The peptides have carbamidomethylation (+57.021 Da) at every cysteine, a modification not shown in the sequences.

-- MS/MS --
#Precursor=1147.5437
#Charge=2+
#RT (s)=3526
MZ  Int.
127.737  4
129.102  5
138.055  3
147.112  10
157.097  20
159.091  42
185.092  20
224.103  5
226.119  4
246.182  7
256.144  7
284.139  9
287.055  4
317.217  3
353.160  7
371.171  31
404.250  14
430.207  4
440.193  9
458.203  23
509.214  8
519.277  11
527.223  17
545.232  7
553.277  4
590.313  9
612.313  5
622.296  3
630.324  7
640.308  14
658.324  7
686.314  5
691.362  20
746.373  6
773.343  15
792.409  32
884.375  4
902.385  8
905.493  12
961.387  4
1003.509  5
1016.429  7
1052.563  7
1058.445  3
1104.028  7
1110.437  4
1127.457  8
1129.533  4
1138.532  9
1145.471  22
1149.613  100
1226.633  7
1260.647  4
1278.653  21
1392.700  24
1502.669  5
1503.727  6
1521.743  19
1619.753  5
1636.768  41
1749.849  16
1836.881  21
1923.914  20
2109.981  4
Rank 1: SPWSSLDENEPFLTTADSAVK
Confidence in the match: confident, 99%
Modified residues: none
Elemental formula: C101H152N24O37
Error: -0.9 ppm
Cleavages seen: 20 of 20
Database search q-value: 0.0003
Measured neutral mass: 2293.073 Da
Order not shown by the fragments: none
Assignments:
147.112 y1 +K
246.182 y2 +V
317.217 y3 +A
404.250 y4 +S
519.277 y5 +D
590.313 y6 +A
691.362 y7 +T
792.409 y8 +T
905.493 y9 +L
1052.563 y10 +F
1149.613 y11 +P
1278.653 y12 +E
1392.700 y13 +N
1521.743 y14 +E
1636.768 y15 +D
1749.849 y16 +L
1836.881 y17 +S
1923.914 y18 +S
2109.981 y19 +W
1104.028 y20 2+ +P
185.092 b2 +SP
371.171 b3 +W
458.203 b4 +S
545.232 b5 +S
658.324 b6 +L
773.343 b7 +D
902.385 b8 +E
1016.429 b9 +N
1145.471 b10 +E
1502.669 b13 +PFL
129.102 y1-H2O
1260.647 y12-H2O
1503.727 y14-H2O
1619.753 y15-NH3
353.160 b3-H2O
440.193 b4-H2O
527.223 b5-H2O
640.308 b6-H2O
884.375 b8-H2O
1127.457 b10-H2O
157.097 a2
430.207 a4
630.324 a6
1138.532 precursor-H2O 2+
256.144 int. PW-CO
284.139 int. PW
686.314 int. PWSSLD
159.091 imm. W

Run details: Sample details: organism: Brassica napus; material: rapeseed protein isolate; extract: alkaline extraction, acid precipitation, soluble at pH 7.2, ultrafiltration 3 kDa. Protein cleavage by trypsin. Run on Orbitrap Exploris 480, fragmented with HCD.